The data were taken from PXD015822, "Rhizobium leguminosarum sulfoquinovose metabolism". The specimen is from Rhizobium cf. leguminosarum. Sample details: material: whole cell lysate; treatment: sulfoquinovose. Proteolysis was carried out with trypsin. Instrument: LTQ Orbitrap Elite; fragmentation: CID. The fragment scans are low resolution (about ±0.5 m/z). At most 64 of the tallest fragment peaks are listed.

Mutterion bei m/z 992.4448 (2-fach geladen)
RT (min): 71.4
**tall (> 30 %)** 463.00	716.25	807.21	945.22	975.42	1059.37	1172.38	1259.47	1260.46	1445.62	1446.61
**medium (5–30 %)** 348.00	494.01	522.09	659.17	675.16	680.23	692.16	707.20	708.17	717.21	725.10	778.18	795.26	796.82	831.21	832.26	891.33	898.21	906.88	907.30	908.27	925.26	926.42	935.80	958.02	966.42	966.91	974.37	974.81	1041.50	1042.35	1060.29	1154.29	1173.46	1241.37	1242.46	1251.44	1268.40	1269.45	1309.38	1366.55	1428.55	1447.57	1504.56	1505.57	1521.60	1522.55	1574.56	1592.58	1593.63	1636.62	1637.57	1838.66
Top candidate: NGGYFWSLNNDGPVDSNK, 0.95
Molecular formula: C87H122N24O30
Monoisotopic mass: 1982.8759 Da
Error: -0.4 ppm
Bond coverage: 13 of 17
Residues the ladder does not order: G3-Y4, P13-V14, S16-K18
Ion assignments: 348.00 = y3, 463.00 = y4, 522.09 = b5-NH3, 659.17 = y6, 707.20 = b6-H2O, 708.17 = b6-NH3, 716.25 = y7, 717.21 = y7 M+1, 725.10 = b6, 795.26 = b7-NH3, 796.82 = y14++, 831.21 = y8, 832.26 = y8 M+1, 906.88 = y16++, 907.30 = b8-H2O, 925.26 = b8, 926.42 = y17-H2O++, 935.80 = y17++, 945.22 = y9, 1041.50 = y10-H2O, 1059.37 = y10, 1060.29 = y10 M+1, 1172.38 = y11, 1173.46 = y11 M+1, 1241.37 = y12-H2O, 1242.46 = y12-NH3, 1251.44 = b11-NH3, 1259.47 = y12, 1260.46 = y12 M+1, 1268.40 = b11, 1269.45 = b11 M+1, 1428.55 = y13-NH3, 1445.62 = y13, 1446.61 = y13 M+1, 1504.56 = b14-NH3, 1505.57 = b14-NH3 M+1, 1521.60 = b14, 1574.56 = y14-H2O, 1592.58 = y14, 1593.63 = y14 M+1, 1636.62 = b15, 1637.57 = b15 M+1